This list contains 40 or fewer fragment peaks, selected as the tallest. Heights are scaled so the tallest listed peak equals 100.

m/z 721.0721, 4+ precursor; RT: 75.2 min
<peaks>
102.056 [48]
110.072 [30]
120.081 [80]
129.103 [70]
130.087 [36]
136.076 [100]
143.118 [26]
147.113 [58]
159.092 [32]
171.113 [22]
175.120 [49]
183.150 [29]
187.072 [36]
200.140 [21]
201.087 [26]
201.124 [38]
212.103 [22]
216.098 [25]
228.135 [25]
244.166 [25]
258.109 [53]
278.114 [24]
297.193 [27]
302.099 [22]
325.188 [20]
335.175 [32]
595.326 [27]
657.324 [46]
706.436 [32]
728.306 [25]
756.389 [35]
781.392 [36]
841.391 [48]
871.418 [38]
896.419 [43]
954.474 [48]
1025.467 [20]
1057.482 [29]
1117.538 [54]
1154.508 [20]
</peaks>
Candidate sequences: {"LREEEVDADAADAAAAEEEDGEFLGMK": 0.90}
Modified residues: none; Theoretical neutral mass: 2880.2607 Da; Share of listed intensity explained: 47%; Cleavages seen: 11 of 26; Neutral mass: 2880.259 Da
Peak identities: Imm-E (102.056) | Imm-F (120.081) | y(1)-18 (129.103) | y(1)-17 (130.087) | y(1) (147.113) | int. ADA (258.109) | int. DAD (302.099) | y(3) (335.175) | y(5) (595.326) | b(5) (657.324) | b(6) (756.389) | y(7) (781.392) | b(7) (871.418) | y(8) (896.419) | y(9) (1025.467) | b(9) (1057.482) | y(10) (1154.508)

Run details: Origin (species): Homo sapiens. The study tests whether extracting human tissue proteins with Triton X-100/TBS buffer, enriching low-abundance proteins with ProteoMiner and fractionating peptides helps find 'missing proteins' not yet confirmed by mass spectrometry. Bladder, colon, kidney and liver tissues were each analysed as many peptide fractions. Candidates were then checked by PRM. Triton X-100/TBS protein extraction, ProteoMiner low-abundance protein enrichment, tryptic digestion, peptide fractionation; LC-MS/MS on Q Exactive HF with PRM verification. Experimental condition: material: bladder tissue; method: LC-MS/MS, Q Exactive HF. Enzyme used for proteolysis: trypsin. How were the ions fragmented? By HCD.